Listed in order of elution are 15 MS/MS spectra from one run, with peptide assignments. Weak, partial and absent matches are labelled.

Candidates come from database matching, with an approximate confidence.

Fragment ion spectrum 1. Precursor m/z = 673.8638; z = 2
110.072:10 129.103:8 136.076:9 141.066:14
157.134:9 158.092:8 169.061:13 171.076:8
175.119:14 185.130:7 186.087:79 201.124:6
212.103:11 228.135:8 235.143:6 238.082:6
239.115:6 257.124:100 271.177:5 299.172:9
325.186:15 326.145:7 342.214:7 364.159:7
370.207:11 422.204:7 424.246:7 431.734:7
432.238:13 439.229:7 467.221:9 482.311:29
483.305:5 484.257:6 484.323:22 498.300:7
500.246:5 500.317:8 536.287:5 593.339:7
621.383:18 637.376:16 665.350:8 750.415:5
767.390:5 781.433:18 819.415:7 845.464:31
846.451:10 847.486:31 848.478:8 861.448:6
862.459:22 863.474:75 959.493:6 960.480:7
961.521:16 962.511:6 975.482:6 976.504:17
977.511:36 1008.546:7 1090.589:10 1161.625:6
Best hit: ANALNP(ox)EHPVLR
Est. probability: 50%
Runners-up: ANALNPEH(ox)PVLR [20%]
The doubt is over which residue is modified.
Assigned peaks under the best match:
m/z 257.124: b3
m/z 186.087: b2
m/z 863.474: y7
m/z 977.511: y8
m/z 845.464: y7-H2O
m/z 484.323: y4
m/z 621.383: y5
m/z 175.119: y1
m/z 169.061: b2-NH3
m/z 432.238: y7²⁺
m/z 370.207: b4
m/z 846.451: y7-NH3
m/z 1090.589: y9
m/z 110.072: imm H
m/z 467.221: b5-NH3
m/z 299.172: internal NAL
m/z 157.134: internal AL-CO
m/z 158.092: a2
m/z 228.135: internal LN
m/z 665.350: precursor-NH3²⁺
m/z 185.130: internal AL
m/z 960.480: y8-NH3
m/z 364.159: internal EHP
m/z 342.214: a4
m/z 239.115: b3-H2O
m/z 484.257: b5
m/z 959.493: y8-H2O
m/z 1161.625: y10
m/z 271.177: y2-NH3
m/z 750.415: y6

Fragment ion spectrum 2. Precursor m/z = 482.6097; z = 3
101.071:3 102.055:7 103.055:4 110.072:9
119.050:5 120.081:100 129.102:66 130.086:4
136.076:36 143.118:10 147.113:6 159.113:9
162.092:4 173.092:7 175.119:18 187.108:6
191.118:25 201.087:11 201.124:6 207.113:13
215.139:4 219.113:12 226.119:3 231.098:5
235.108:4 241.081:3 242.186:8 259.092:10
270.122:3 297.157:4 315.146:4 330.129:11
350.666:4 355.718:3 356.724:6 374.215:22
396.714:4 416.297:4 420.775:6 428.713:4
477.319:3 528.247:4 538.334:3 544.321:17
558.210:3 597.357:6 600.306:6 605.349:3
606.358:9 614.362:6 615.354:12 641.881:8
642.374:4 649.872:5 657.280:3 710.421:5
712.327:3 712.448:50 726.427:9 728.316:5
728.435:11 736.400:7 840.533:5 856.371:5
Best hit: no peptide assigned

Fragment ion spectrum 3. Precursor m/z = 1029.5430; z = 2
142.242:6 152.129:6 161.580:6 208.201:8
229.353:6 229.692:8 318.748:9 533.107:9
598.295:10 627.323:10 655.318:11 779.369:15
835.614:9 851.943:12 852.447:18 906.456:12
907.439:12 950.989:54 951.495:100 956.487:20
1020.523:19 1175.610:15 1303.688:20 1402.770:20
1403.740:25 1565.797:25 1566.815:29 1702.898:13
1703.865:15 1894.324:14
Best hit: GVPTHYVQELSDRETVVK with an M+1 precursor
Est. probability: 90%
Assigned peaks:
m/z 951.495: y16²⁺ isotope
m/z 950.989: y16²⁺
m/z 1565.797: y13
m/z 1402.770: y12
m/z 1303.688: y11
m/z 1020.523: precursor-NH3²⁺
m/z 852.447: y14²⁺ isotope
m/z 1175.610: y10
m/z 1702.898: y14
m/z 851.943: y14²⁺
m/z 906.456: b16²⁺
m/z 655.318: b6
m/z 627.323: a6
m/z 598.295: internal PTHYV

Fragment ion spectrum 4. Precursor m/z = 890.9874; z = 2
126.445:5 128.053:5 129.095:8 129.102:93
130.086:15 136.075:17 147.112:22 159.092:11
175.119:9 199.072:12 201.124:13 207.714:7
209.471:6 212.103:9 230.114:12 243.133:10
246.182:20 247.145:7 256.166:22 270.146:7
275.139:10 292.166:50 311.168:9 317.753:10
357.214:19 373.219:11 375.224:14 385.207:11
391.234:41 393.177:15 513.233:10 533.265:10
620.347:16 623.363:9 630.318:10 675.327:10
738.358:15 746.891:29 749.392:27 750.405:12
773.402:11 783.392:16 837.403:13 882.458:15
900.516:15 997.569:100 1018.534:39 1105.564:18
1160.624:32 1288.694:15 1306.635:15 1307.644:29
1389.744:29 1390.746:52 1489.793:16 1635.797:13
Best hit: YKVTQYPNANLLEVK with an M+1 precursor
Est. probability: 99%
Assigned peaks:
m/z 997.569: y9
m/z 129.102: y1-H2O
m/z 1390.746: y12 isotope
m/z 292.166: b2
m/z 391.234: b3
m/z 1160.624: y10
m/z 1389.744: y12
m/z 147.112: y1
m/z 246.182: y2
m/z 357.214: y3-H2O
m/z 136.075: imm Y
m/z 783.392: b6
m/z 620.347: b5
m/z 130.086: y1-NH3
m/z 393.177: internal TQY
m/z 900.516: y8
m/z 1288.694: y11
m/z 375.224: y3
m/z 201.124: internal VT
m/z 230.114: internal TQ
m/z 373.219: b3-H2O
m/z 533.265: b9²⁺
m/z 275.139: b2-NH3
m/z 243.133: internal LE
m/z 212.103: internal PN

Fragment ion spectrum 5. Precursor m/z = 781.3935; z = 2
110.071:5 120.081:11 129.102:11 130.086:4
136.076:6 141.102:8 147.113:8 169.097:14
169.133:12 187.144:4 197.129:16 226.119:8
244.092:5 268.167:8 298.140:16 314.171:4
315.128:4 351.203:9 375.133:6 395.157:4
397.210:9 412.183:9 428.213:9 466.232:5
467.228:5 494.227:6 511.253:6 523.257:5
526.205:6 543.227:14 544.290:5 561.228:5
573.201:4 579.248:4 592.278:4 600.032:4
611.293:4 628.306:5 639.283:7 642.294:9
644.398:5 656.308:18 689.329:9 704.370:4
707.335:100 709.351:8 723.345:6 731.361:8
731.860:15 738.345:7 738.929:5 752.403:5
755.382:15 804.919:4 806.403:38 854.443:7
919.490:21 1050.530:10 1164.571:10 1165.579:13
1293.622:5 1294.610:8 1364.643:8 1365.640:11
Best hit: VPAENMIVPSGDGFK with an M+1 precursor
Est. probability: 99%
Assigned peaks:
m/z 707.335: y7
m/z 806.403: y8
m/z 919.490: y9
m/z 656.308: internal PAENMI
m/z 197.129: b2
m/z 298.140: internal PAE
m/z 731.860: y14²⁺ isotope
m/z 755.382: b7
m/z 169.097: internal PA
m/z 543.227: internal PAENM
m/z 1165.579: y11 isotope
m/z 169.133: a2
m/z 129.102: y1-H2O
m/z 120.081: imm F
m/z 1365.640: y13 isotope
m/z 1050.530: y10
m/z 1164.571: y11
m/z 351.203: y3
m/z 397.210: b4
m/z 412.183: internal PAEN
m/z 689.329: y7-H2O
m/z 642.294: b6
m/z 1364.643: y13
m/z 147.113: y1
m/z 268.167: b3
m/z 141.102: internal PA-CO
m/z 731.361: y14²⁺
m/z 738.345: b7-NH3
m/z 854.443: b8
m/z 511.253: b5
m/z 375.133: internal ENM
m/z 494.227: b5-NH3
m/z 1293.622: y12
m/z 523.257: y5
m/z 466.232: y4
m/z 561.228: internal PSGDGF
m/z 244.092: internal EN
m/z 315.128: internal AEN
m/z 130.086: y1-NH3
m/z 592.278: y6-H2O

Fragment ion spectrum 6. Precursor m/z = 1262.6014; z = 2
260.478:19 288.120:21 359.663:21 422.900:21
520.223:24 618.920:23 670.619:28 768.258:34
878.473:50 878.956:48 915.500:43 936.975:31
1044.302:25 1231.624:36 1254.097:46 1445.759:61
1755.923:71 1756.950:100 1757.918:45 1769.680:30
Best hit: ASEYSDDPNVTLTEALNEGDRVK with an M+1 precursor
Est. probability: 60%
Assigned peaks:
m/z 1755.923: y16
m/z 1445.759: y13
m/z 878.473: y16²⁺
m/z 1231.624: y11
m/z 768.258: b7
m/z 288.120: b3

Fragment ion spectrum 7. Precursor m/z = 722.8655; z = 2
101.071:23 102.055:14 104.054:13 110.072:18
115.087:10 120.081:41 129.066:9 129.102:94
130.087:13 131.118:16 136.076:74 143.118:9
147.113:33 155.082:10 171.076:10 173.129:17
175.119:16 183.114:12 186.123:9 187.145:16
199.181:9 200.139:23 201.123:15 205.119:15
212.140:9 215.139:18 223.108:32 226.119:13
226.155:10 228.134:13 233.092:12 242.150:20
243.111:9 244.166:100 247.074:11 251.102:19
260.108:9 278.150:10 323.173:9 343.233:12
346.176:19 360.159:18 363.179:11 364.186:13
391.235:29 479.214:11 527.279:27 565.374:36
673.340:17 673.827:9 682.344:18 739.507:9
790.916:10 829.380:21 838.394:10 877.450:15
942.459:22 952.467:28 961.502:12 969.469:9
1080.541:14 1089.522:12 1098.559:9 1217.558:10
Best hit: YSLQMDSYLVPK with an M+1 precursor
Est. probability: 99%
Assigned peaks:
m/z 244.166: y2
m/z 129.102: y1-H2O
m/z 136.076: imm Y
m/z 147.113: y1
m/z 223.108: a2
m/z 952.467: y8
m/z 101.071: imm Q
m/z 251.102: b2
m/z 346.176: b3-H2O
m/z 1080.541: y9
m/z 364.186: b3
m/z 130.087: y1-NH3
m/z 104.054: imm M
m/z 343.233: y3
m/z 233.092: b2-H2O
m/z 479.214: internal DSYL
m/z 226.155: y2-H2O

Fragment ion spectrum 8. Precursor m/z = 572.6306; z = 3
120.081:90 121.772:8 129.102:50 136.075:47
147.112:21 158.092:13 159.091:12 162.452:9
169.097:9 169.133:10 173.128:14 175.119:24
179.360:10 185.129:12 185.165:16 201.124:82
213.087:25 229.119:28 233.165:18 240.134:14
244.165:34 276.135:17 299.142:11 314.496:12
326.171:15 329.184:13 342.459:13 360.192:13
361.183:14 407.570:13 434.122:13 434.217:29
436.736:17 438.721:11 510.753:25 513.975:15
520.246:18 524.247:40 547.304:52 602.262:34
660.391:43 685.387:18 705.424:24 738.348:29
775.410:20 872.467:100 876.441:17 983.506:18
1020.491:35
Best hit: DLQGMGIQPDILVC(cam)R with an M+1 precursor
Est. probability: 99%
Assigned peaks:
m/z 872.467: y7
m/z 201.124: a2
m/z 547.304: y4
m/z 660.391: y5
m/z 602.262: b6
m/z 434.217: y3
m/z 229.119: b2
m/z 175.119: y1
m/z 775.410: y6
m/z 983.506: y8-NH3
m/z 436.736: y7²⁺
m/z 326.171: internal PDI
m/z 329.184: a3
m/z 158.092: y1-NH3

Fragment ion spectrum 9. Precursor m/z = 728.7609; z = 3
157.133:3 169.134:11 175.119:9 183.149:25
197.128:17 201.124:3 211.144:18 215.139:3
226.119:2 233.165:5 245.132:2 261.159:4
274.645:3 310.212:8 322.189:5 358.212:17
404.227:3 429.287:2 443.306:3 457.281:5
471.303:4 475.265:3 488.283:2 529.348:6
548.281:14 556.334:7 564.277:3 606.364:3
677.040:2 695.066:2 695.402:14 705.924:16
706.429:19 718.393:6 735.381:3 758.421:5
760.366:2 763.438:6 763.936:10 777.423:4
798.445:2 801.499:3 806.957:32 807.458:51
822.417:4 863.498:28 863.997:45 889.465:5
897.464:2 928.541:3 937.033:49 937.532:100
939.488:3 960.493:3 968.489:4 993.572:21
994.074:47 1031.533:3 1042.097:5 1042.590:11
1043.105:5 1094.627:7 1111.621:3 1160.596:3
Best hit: VPIFLSDTVVPTRVEIQIR with an M+2 precursor
Est. probability: 99%
Assigned peaks:
m/z 937.532: y16²⁺ isotope
m/z 807.458: y14²⁺ isotope
m/z 937.033: y16²⁺
m/z 994.074: y17²⁺ isotope
m/z 863.997: y15²⁺ isotope
m/z 806.957: y14²⁺
m/z 863.498: y15²⁺
m/z 993.572: y17²⁺
m/z 706.429: y12²⁺ isotope
m/z 197.128: b2
m/z 358.212: internal PIF
m/z 705.924: y12²⁺
m/z 695.402: y18³⁺ isotope
m/z 169.134: a2
m/z 763.936: y13²⁺ isotope
m/z 175.119: y1
m/z 310.212: b3
m/z 1094.627: y9-NH3
m/z 556.334: y9²⁺
m/z 763.438: y13²⁺
m/z 529.348: y4
m/z 457.281: b4
m/z 1042.097: y18²⁺
m/z 695.066: y18³⁺
m/z 429.287: a4
m/z 798.445: y14-NH3²⁺

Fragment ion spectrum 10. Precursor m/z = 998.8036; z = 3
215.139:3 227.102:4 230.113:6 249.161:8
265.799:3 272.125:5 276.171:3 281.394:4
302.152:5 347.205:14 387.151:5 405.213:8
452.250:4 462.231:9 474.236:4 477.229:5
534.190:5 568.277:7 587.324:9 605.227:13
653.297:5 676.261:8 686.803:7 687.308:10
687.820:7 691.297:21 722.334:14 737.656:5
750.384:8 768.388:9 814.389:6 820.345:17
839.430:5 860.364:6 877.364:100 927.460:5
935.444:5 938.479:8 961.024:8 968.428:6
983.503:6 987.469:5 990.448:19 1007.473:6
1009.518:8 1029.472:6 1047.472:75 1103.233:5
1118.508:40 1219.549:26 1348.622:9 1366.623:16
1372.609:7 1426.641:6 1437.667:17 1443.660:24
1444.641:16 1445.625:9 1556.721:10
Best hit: YIGAYTVAM(ox)N(deam)GVDAIAFTAGLGENDDATR with an M+1 precursor
Est. probability: 90%
Assigned peaks:
m/z 877.364: y8
m/z 1047.472: y10
m/z 1118.508: y11
m/z 1219.549: y12
m/z 691.297: y6
m/z 990.448: y9
m/z 820.345: y7
m/z 1437.667: y14
m/z 1366.623: y13
m/z 347.205: y3
m/z 1556.721: b15
m/z 768.388: b7
m/z 1348.622: y13-H2O
m/z 462.231: y4
m/z 249.161: a2
m/z 405.213: b4
m/z 750.384: b7-H2O
m/z 568.277: b5
m/z 1372.609: b13
m/z 230.113: internal TAG
m/z 272.125: internal N(deam)GV
m/z 387.151: internal N(deam)GVD
m/z 839.430: b8

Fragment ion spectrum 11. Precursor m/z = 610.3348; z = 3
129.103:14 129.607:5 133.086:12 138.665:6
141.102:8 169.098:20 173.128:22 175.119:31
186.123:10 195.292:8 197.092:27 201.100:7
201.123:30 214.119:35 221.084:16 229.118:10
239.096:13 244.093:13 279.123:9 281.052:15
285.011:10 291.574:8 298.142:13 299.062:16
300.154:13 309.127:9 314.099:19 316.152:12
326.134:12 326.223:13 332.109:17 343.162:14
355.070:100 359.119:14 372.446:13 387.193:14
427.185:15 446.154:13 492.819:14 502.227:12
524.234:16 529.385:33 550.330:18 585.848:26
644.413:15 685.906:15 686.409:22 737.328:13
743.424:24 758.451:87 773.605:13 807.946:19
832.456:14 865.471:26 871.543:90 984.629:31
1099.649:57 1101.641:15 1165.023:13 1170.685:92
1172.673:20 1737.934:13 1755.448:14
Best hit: VNEDSIADILNDLLKR with an M+1 precursor
Est. probability: 99%
Assigned peaks:
m/z 1170.685: y10
m/z 871.543: y7
m/z 758.451: y6
m/z 1099.649: y9
m/z 214.119: b2
m/z 529.385: y4
m/z 175.119: y1
m/z 984.629: y8
m/z 201.123: internal SI
m/z 197.092: b2-NH3
m/z 585.848: y10²⁺
m/z 743.424: y13²⁺
m/z 686.409: y12²⁺ isotope
m/z 173.128: internal SI-CO
m/z 314.099: internal EDS-H2O
m/z 807.946: y14²⁺
m/z 550.330: y9²⁺
m/z 332.109: internal EDS
m/z 685.906: y12²⁺
m/z 644.413: y5
m/z 343.162: b3
m/z 359.119: internal NED
m/z 492.819: y8²⁺
m/z 244.093: internal NE
m/z 298.142: internal DSI-H2O
m/z 446.154: internal NEDS
m/z 300.154: internal IAD
m/z 326.134: b3-NH3
m/z 316.152: internal DSI
m/z 229.118: internal DI
m/z 186.123: a2

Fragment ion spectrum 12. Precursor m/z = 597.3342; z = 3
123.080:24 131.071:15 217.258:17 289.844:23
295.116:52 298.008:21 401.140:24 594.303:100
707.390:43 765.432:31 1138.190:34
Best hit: GLHTNAILGFLNIMFK with an M+1 precursor
Est. probability: 60%
Assigned peaks:
m/z 594.303: b6
m/z 707.390: b7
m/z 765.432: y6

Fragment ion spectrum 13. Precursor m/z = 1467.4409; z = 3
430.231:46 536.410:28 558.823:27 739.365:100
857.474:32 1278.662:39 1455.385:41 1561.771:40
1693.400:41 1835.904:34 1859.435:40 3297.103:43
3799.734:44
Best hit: ILGYDKENFVVTIQPGVLLNDLAEDAEKQGLLYPPDPGEK with an M+2 precursor
Est. probability: 55%
Assigned peaks:
m/z 739.365: y7
m/z 430.231: y4
m/z 1278.662: b11

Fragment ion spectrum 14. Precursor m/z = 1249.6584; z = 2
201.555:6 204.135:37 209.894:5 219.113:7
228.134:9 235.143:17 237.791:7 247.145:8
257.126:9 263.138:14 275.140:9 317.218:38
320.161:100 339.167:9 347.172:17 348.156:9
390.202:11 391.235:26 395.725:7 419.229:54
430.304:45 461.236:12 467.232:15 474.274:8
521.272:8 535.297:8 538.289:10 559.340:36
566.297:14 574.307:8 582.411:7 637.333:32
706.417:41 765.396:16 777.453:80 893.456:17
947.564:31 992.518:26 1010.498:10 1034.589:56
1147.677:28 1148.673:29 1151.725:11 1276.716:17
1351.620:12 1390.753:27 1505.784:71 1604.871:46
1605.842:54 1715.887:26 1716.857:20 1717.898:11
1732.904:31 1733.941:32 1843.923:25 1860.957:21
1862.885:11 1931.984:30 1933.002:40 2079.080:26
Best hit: GVYVFAQQVDNELSGIAFELLGK with an M+1 precursor
Est. probability: 99%
Assigned peaks:
m/z 320.161: b3
m/z 777.453: y7
m/z 1505.784: y14
m/z 1034.589: y10
m/z 419.229: b4
m/z 1604.871: y15
m/z 430.304: y4
m/z 706.417: y6
m/z 1933.002: y18 isotope
m/z 317.218: y3
m/z 204.135: y2
m/z 559.340: y5
m/z 637.333: b6
m/z 1732.904: y16
m/z 947.564: y9
m/z 1931.984: y18
m/z 1148.673: y11 isotope
m/z 1147.677: y11
m/z 1390.753: y13
m/z 391.235: a4
m/z 1715.887: y16-NH3
m/z 2079.080: y19
m/z 992.518: b9
m/z 1843.923: y17-NH3
m/z 1860.957: y17
m/z 235.143: internal VY-CO
m/z 1276.716: y12
m/z 893.456: b8
m/z 347.172: internal FAQ
m/z 765.396: b7
m/z 566.297: b5
m/z 263.138: internal VY
m/z 390.202: internal FEL
m/z 348.156: internal AFE
m/z 257.126: internal QQ
m/z 228.134: internal QV
m/z 247.145: internal VF
m/z 219.113: internal FA

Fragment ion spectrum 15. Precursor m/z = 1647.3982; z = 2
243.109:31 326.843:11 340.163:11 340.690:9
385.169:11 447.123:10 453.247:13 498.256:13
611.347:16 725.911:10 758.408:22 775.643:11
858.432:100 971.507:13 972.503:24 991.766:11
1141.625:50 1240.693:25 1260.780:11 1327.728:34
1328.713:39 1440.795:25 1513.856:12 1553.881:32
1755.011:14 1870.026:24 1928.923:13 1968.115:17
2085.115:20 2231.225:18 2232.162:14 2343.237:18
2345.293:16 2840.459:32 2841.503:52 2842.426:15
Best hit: NQPIPGTEIIFDVDTVLLSVGLIPENELTR with an M+1 precursor
Est. probability: 90%
Assigned peaks:
m/z 858.432: y7
m/z 1141.625: y10
m/z 1327.728: y12
m/z 1553.881: y14
m/z 243.109: b2
m/z 1240.693: y11
m/z 1440.795: y13
m/z 972.503: y8 isotope
m/z 1968.115: y18
m/z 971.507: y8
m/z 453.247: b4
m/z 498.256: internal PGTEI
m/z 340.163: b3

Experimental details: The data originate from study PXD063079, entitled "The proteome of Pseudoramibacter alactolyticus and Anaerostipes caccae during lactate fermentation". The study's record names Anaerostipes caccae and Pseudoramibacter alactolyticus. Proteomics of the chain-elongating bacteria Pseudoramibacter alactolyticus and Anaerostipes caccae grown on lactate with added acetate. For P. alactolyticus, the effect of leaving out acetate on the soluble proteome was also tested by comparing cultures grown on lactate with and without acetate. Proteolysis was carried out with trypsin. Instrument: Q Exactive (fragmentation by HCD).